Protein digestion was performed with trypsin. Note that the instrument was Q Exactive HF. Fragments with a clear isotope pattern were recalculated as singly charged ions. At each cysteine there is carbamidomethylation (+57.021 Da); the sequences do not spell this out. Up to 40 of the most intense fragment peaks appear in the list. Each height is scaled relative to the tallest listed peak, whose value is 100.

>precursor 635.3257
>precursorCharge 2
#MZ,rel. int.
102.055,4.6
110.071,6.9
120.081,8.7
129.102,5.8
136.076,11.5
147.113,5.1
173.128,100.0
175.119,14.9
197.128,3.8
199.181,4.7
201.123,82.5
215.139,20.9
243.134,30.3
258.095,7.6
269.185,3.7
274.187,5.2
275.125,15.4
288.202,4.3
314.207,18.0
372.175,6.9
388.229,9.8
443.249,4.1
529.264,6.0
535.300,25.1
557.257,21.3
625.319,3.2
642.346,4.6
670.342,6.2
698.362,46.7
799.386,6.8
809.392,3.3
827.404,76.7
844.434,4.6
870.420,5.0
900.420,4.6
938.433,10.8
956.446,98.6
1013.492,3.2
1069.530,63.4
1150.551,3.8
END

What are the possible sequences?
SLLEEYFNVR
Est. probability: 99%

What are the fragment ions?
173.128: a2, 956.446: y7, 201.123: b2, 827.404: y6, 1069.530: y8, 698.362: y5, 243.134: LE internal, 535.300: y4, 215.139: LE-CO internal, 314.207: b3, 175.119: y1, 136.076: imm. Y, 938.433: y7-H2O, 388.229: y3, 120.081: imm. F, 372.175: LEE internal, 274.187: y2, 102.055: imm. E, 443.249: b4, 809.392: y6-H2O

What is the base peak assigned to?
m/z 173.128 is due to a2, that is, the first 2 residues (SL), charge 1+, minus CO.

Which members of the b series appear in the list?
b2, b3 and b4.

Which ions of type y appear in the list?
y1, y2, y3, y4, y5, y6, y7 and y8.